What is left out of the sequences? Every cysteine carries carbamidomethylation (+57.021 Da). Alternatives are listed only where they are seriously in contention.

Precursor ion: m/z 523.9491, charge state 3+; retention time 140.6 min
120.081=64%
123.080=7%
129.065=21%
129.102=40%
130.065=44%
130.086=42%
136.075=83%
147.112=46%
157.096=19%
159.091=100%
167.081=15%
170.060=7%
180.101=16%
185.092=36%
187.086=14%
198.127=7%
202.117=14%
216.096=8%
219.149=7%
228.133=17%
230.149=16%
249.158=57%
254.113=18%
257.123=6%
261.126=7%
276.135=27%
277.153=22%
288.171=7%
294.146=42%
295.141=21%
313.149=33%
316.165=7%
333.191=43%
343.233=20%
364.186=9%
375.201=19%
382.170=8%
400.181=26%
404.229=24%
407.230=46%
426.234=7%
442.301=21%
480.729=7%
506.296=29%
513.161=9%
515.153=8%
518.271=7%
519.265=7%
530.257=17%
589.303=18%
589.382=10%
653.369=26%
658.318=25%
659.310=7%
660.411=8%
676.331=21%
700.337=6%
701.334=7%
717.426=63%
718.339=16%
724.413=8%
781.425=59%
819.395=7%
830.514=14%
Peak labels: 120.081 (Imm-F), 129.065 (int GA), 129.102 (y1-H2O), 130.086 (y1-NH3), 136.075 (Imm-Y), 147.112 (y1), 157.096 (int SP-CO), 167.081 (int SP-H2O), 185.092 (int SP), 216.096 (int SQ), 230.149 (y2-CH4SO), 249.158 (a2), 261.126 (int LM[Oxidation]), 276.135 (y2-H2O), 277.153 (b2), 294.146 (y2), 295.141 (int PSQ-H2O), 313.149 (int PSQ), 343.233 (y3-CH4SO), 364.186 (b3), 375.201 (int GAFV), 400.181 (int SPSQ), 407.230 (y3), 426.234 (int PSQI), 442.301 (y4-CH4SO), 506.296 (y4), 518.271 (p-NH3³⁺), 530.257 (b5-H2O), 653.369 (y5), 658.318 (b6-H2O), 659.310 (b6-NH3), 676.331 (b6), 717.426 (y7-CH4SO), 724.413 (y6), 781.425 (y7), 830.514 (y8-CH4SO)
Candidate sequences:
1. LYSPSQIGAFVLM[Oxidation]K (99%)
Elemental formula: C73H116N16O20S
Mass error: -1.1 ppm
Bond coverage: 10 of 13
Protein match: Stress-70 protein, mitochondrial (Hspa9, P38647)
Protein positions: 160-173
Organism: Mus musculus

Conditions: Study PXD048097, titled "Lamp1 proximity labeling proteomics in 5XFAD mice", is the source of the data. Species of origin: Mus musculus. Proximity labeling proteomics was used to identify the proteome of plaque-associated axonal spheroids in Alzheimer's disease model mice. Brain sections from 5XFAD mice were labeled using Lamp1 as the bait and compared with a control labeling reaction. The digestion used trypsin. The instrument in this experiment was Q Exactive; ions were fragmented by HCD.